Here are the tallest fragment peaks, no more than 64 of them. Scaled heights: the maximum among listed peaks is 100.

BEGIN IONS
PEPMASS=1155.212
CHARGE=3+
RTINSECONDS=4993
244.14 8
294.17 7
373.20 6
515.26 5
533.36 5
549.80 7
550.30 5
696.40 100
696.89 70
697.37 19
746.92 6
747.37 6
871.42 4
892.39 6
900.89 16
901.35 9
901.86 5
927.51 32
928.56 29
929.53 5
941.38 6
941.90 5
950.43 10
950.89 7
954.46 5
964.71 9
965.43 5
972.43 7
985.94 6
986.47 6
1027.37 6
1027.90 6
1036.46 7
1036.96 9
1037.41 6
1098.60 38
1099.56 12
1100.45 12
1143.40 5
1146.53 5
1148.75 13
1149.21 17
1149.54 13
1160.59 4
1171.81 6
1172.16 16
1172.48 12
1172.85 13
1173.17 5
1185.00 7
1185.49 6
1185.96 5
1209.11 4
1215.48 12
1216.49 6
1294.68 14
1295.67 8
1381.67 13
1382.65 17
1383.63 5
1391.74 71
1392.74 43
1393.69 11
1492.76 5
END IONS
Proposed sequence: DSSTSYTETKDPSSGQEVATPPVPQLQVC(cam)EPK picked at isotope +1 (90%)
Modified residues: carbamidomethylation on C29 | Molecular formula: C146H232N38O57S | Monoisotopic mass: 3461.6144 Da | Explained intensity: 52% | Bonds covered: 12 of 31 | Measured neutral mass: 3462.614 Da (M+1 peak) | Stretches of unproven order: D1-E8, K10-D11, P12-E17, P22-V23, P24-V28, P31-K32
Explained peaks:
244.14: y2
373.20: y3
515.26: y4-H2O
533.36: y4
549.80: y9 2+
696.40: y12 2+
746.92: y13 2+
871.42: b8
900.89: b17 2+
950.43: b18 2+
954.46: b9-H2O
972.43: b9
985.94: b19 2+
1036.46: b20 2+
1098.60: y9
1099.56: y9 isotope
1149.21: parent-H2O 3+
1215.48: b11
1216.49: b11 isotope
1294.68: y11
1381.67: b13-H2O
1382.65: b13-NH3
1383.63: b13-NH3 isotope
1391.74: y12
1392.74: y12 isotope
1492.76: y13

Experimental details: The sample is from Homo sapiens. Enzyme used for proteolysis: trypsin. MS2 spectra: HCD, acquired on Orbitrap Fusion Lumos. The fragment scans are low resolution (about ±0.5 m/z).